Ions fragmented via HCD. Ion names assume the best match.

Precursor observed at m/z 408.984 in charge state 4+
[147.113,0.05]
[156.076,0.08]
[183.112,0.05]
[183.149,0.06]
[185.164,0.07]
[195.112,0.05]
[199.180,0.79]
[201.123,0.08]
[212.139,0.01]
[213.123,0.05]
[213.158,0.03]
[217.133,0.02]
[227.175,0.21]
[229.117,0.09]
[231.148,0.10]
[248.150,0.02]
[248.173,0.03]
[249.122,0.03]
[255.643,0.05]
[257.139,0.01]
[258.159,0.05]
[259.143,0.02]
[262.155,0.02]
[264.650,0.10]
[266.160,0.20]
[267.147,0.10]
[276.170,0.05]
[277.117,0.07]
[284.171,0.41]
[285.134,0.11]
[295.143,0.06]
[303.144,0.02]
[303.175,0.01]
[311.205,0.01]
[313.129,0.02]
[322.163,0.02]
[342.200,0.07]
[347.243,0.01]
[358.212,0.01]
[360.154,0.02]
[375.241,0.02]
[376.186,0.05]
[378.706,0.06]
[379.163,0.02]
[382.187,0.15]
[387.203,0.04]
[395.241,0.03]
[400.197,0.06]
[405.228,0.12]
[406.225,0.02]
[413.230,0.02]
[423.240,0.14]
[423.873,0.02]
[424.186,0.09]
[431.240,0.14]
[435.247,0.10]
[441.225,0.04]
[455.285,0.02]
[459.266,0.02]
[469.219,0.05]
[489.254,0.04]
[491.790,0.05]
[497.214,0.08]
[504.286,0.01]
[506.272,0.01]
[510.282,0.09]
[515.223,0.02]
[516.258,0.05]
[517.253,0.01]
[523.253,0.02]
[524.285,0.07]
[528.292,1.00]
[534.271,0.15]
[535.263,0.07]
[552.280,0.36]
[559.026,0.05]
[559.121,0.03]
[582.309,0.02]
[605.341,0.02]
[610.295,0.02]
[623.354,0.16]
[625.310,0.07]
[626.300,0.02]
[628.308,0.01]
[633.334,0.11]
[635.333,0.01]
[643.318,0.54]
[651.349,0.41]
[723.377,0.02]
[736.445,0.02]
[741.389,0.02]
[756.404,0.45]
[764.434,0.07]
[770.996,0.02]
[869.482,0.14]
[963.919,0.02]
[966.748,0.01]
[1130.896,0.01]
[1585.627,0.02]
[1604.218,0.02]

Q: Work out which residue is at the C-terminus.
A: K, that is, lysine.

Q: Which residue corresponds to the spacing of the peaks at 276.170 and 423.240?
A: A gap of 147.070 fits phenylalanine (F), residue mass 147.068.

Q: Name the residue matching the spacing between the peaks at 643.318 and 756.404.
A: Between the peaks lies a gap of 113.086, matching leucine or isoleucine (L/I), for which the residue mass is 113.084.

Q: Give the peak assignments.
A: {"y1 +K": 147.113, "y2 +H": 284.171, "y3 +F": 431.240, "y4 +P": 528.292, "y4(2+)": 264.650, "y5 +D": 643.318, "y5(2+)": 322.163, "y6 +I": 756.404, "y6(2+)": 378.706, "y7 +L": 869.482, "y7(2+)": 435.247, "y8(2+) +I": 491.790, "b2 +KF": 276.170, "b3 +F": 423.240, "b4 +E": 552.280, "b5 +V": 651.349, "b6 +I": 764.434, "y2-H2O": 266.160, "y2-NH3": 267.147, "y3-H2O": 413.230, "y4-H2O": 510.282, "y5-H2O": 625.310, "b2-H2O": 258.159, "b2-NH3": 259.143, "b3-H2O": 405.228, "b4-H2O": 534.271, "b5-H2O": 633.334, "a2": 248.173, "a3": 395.241, "a4": 524.285, "a5": 623.354, "internal VI-CO": 185.164, "internal IL-CO": 199.180, "internal EV-CO": 201.123, "internal VI": 213.158, "internal IL": 227.175, "internal EV": 229.117, "internal FE-CO": 249.122, "internal FH-CO": 257.139, "internal FE": 277.117, "internal FH": 285.134, "internal FF": 295.143, "internal EVI": 342.200, "internal DPF": 360.154, "internal FEV": 376.186, "internal PFH": 382.187, "internal FFE": 424.186, "internal EVIL": 455.285, "internal DPFH": 497.214, "internal FFEV": 523.253}

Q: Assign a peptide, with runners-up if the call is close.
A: KFFEVILIDPFHK
Match confidence: 0.99